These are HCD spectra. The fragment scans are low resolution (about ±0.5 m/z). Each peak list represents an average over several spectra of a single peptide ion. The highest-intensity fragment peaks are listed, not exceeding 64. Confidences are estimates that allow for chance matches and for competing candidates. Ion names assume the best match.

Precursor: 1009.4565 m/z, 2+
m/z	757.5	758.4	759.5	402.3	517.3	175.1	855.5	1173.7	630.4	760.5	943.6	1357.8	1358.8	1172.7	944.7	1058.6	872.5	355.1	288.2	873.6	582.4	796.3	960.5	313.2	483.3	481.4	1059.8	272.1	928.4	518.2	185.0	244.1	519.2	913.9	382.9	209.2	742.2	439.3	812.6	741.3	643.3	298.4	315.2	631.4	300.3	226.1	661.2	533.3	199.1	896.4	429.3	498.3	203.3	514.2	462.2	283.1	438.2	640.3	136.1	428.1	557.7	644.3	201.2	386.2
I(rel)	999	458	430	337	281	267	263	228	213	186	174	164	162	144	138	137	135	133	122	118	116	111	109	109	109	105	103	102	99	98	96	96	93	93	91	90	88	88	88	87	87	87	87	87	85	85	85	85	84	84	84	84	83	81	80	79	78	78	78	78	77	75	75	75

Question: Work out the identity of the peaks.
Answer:
m/z 759.5: y6
m/z 402.3: y3
m/z 517.3: y4
m/z 175.1: a2 or y1
m/z 630.4: y5
m/z 760.5: y6 isotope
m/z 943.6: y8
m/z 1357.8: y12
m/z 1358.8: y12 isotope
m/z 1172.7: y10
m/z 1058.6: y9
m/z 872.5: y7
m/z 288.2: y2
m/z 960.5: b9
m/z 1059.8: y9 isotope
m/z 272.1: b3-H2O
m/z 518.2: y4 isotope
m/z 185.0: b2-H2O
m/z 643.3: b6-H2O
m/z 631.4: y5 isotope
m/z 661.2: b6
m/z 533.3: b5

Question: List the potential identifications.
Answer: DSSENQGQNDALELDNLR
Posterior probability: 99%

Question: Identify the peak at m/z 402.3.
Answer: m/z 402.3: y3, the last 3 residues (NLR), charge 1+.